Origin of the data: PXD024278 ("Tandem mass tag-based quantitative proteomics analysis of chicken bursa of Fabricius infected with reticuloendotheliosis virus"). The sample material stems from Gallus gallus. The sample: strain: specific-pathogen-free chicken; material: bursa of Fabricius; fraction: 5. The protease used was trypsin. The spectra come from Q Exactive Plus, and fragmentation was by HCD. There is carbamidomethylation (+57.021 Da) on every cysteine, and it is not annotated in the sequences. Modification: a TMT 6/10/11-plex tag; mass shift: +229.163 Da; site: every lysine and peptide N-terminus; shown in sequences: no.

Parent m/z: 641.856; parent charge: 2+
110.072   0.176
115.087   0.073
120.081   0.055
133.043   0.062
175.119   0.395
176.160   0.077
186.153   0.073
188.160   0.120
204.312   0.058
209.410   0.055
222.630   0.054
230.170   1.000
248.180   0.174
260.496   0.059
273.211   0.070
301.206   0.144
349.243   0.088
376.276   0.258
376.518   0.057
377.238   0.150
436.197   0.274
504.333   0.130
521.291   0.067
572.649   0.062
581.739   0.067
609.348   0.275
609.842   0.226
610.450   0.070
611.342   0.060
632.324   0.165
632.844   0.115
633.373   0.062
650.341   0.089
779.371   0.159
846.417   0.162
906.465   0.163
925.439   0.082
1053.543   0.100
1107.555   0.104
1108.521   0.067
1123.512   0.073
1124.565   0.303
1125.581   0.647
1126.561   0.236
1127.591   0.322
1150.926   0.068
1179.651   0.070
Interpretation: FGSEEQK
P(correct): 99%
PTMs: only the fixed ones
Theoretical neutral mass: 1281.6971 Da
Intensity explained: 34%
Bond coverage: 5 of 6
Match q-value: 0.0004
Source protein: Short-chain specific acyl-CoA dehydrogenase, mitochondrial (ACADS, Q5ZL56)
Residues: 134-140
Order taken from the database: G2-S3
Fragment matches:
- imm. F, 120.081
- cleaved tag, 230.170
- a1, 349.243
- y1, 376.276
- b1, 377.238
- y2, 504.333
- b3, 521.291
- b4-H2O, 632.324
- parent-H2O++, 632.844
- y3, 633.373
- b4, 650.341
- b5, 779.371
- y6, 906.465